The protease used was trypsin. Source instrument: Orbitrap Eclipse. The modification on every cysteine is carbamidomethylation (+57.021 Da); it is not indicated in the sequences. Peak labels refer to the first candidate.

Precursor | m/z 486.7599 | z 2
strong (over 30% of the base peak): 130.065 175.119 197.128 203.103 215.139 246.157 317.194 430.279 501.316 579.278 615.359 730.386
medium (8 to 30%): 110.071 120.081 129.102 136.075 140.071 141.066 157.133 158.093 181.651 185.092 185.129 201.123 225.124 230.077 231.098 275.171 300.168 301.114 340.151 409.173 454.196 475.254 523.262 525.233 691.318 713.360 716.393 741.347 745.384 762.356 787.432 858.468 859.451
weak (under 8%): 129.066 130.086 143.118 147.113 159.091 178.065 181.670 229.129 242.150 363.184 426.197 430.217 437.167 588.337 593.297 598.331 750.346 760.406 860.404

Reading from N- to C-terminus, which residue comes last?
R (arginine).

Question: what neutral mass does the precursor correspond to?
971.505 Da, found by subtracting 1.00728 from the m/z and multiplying the difference by 2.

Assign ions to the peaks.
157.133 [internal AL-CO] | 158.093 [y1-NH3] | 175.119 [y1] | 185.129 [internal AL] | 215.139 [a2] | 225.124 [b2-H2O] | 229.129 [y2-NH3] | 230.077 [internal DN] | 246.157 [y2] | 300.168 [y3-NH3] | 301.114 [internal DNA] | 317.194 [y3] | 340.151 [b3-H2O] | 430.279 [y4] | 454.196 [b4-H2O] | 501.316 [y5] | 525.233 [b5-H2O] | 598.331 [y6-NH3] | 615.359 [y6] | 713.360 [y7-NH3] | 730.386 [y7]

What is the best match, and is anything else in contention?
ELDNALAAR
Match confidence: almost certain

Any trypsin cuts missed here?
Missed cleavages: none.

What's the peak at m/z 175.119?
The ion observed at m/z 175.119 is y1. It represents the last residue (R), charge 1+.

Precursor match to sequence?
The error is +1.7 ppm relative to the theoretical m/z of 486.7591.